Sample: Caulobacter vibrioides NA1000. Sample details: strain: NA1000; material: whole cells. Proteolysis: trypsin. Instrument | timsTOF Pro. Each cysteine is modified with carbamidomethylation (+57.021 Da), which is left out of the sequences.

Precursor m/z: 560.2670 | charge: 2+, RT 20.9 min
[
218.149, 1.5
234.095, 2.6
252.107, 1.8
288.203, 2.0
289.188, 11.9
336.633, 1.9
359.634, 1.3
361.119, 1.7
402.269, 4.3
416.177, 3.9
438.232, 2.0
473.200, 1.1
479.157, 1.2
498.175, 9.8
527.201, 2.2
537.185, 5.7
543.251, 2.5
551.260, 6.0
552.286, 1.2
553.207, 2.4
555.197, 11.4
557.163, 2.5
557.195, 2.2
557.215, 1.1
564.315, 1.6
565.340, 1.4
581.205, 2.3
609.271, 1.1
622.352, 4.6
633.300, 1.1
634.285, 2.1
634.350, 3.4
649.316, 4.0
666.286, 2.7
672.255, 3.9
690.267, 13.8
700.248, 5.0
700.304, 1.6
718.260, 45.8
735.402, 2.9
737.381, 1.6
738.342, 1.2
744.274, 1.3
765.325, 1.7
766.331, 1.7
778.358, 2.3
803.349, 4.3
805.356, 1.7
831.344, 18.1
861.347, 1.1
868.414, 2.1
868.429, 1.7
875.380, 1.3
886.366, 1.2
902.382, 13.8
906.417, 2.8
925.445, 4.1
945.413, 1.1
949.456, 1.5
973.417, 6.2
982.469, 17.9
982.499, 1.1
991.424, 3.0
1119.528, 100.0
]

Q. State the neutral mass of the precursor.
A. Result 1118.519 Da; calc: (m/z − 1.00728) × 2.

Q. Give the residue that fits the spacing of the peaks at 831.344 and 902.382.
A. Gap of 71.038 observed, consistent with residue mass 71.037 for alanine (A).

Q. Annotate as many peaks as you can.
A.
m/z 218.149: y2 +AK
m/z 289.188: y3 +A
m/z 402.269: y4 +I
m/z 565.340: y5 +Y
m/z 622.352: y6 +G
m/z 737.381: y7 +D
m/z 868.429: y8 +M
m/z 925.445: y9 +G
m/z 982.469: y10 +G
m/z 252.107: b3 +HGG
m/z 498.175: b5 +MD
m/z 555.197: b6 +G
m/z 718.260: b7 +Y
m/z 359.634: b7++
m/z 831.344: b8 +I
m/z 416.177: b8++
m/z 902.382: b9 +A
m/z 973.417: b10 +A
m/z 234.095: b3-H2O
m/z 537.185: b6-H2O
m/z 700.248: b7-H2O
m/z 527.201: a6
m/z 690.267: a7
m/z 803.349: a8
m/z 551.260: precursor-H2O++
m/z 1119.528: precursor
m/z 361.119: int. GGMD

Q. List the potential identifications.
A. HGGMDGYIAAK [0.99]